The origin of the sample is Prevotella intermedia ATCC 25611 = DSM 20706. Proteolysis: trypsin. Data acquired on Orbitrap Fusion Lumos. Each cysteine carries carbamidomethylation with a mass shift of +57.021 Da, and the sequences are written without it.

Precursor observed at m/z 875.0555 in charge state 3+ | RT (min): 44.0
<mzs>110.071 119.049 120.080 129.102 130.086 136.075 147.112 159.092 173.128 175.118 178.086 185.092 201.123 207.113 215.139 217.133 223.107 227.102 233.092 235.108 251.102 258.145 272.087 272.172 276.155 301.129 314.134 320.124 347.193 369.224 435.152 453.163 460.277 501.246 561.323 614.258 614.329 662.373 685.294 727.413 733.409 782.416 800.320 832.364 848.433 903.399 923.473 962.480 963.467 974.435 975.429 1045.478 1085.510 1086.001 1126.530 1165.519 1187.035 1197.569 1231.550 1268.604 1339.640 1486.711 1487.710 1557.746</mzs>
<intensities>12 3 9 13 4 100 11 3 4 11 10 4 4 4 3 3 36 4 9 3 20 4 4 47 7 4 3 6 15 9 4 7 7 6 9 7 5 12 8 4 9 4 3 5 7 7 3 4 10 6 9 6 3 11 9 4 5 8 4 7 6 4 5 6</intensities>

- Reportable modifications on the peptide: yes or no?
  Yes. Reportable: deamidation on N16.

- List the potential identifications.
  YSSDPSEYHAFAAAYN(+0.98)DATTIAEK [good]

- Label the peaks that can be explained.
  imm. H = 110.071, imm. F = 120.080, y1-H2O = 129.102, y1-NH3 = 130.086, imm. Y = 136.075, y1 = 147.112, int. PS = 185.092, int. AY-CO = 207.113, int. TI = 215.139, a2 = 223.107, b2-H2O = 233.092, int. AY = 235.108, b2 = 251.102, y2-H2O = 258.145, y2 = 276.155, int. YH = 301.129, int. PSE = 314.134, b3-H2O = 320.124, y3 = 347.193, b4-H2O = 435.152, b4 = 453.163, y4 = 460.277, y5 = 561.323, int. PSEYH = 614.258, y6 = 662.373, int. PSEYHA = 685.294, y7 = 733.409, y8 = 848.433, y9 = 963.467, y20++ = 1086.001, y10 = 1126.530, y22++ = 1187.035, y11 = 1197.569, y12 = 1268.604, y13 = 1339.640, y14 = 1486.711, y14 isotope = 1487.710, y15 = 1557.746

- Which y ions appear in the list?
  y1, y2, y3, y4, y5, y6, y7, y8, y9, y10, y11, y12, y13, y14, y15, y20 and y22.

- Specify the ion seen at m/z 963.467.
  m/z 963.467 is y9: the last 9 residues (NDATTIAEK), charge 1+.

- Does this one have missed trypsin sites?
  It has none.

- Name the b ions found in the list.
  b2 and b4.